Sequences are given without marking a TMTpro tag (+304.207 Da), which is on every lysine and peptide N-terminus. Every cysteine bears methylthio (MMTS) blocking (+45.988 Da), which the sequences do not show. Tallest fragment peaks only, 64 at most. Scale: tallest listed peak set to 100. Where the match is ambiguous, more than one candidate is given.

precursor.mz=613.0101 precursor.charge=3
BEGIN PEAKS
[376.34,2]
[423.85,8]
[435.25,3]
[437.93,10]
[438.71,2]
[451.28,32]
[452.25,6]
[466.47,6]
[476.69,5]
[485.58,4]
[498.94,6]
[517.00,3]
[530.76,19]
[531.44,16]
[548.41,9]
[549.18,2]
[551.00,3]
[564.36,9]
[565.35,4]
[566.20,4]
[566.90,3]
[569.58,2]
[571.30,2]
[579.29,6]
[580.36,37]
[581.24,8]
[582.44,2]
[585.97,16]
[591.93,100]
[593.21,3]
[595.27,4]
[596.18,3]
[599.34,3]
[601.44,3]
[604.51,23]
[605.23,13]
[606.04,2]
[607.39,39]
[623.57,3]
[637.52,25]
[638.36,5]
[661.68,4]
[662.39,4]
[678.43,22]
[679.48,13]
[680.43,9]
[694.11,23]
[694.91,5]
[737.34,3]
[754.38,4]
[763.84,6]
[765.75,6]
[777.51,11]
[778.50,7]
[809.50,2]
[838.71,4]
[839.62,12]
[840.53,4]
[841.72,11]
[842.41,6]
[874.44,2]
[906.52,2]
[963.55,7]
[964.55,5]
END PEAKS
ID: VM[Oxidation]EGHGEVNIK
Reliability: very strong
Chemical formula: C67[13C]14H135N17[15N]4O24S | Bond coverage: 8 of 10 | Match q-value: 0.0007 | Species: Homo sapiens | Observed mass: 1836.008 Da | Residues whose order the peaks leave open: V1-E3
Assignments: [(376.34, "a1"), (437.93, "b5++"), (451.28, "y1"), (452.25, "y1 iso1"), (530.76, "b7++"), (564.36, "y2"), (565.35, "y2 iso1"), (579.29, "y8++"), (580.36, "b8++"), (637.52, "b9++"), (678.43, "y3"), (679.48, "y3 iso1"), (694.11, "b10++"), (737.34, "b4"), (777.51, "y4"), (778.50, "y4 iso1"), (874.44, "b5"), (906.52, "y5"), (963.55, "y6"), (964.55, "y6 iso1")]

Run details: Sample from Homo sapiens. Recorded for this sample: strain: neuroblastoma cell line expressing inducible ALK-BirA*; material: cells; extract: streptavidin pull-down of biotinylated proteins. Protease used: trypsin. Instrument: Orbitrap Fusion Lumos (fragmentation by CID). Fragment tolerance: 0.5 m/z.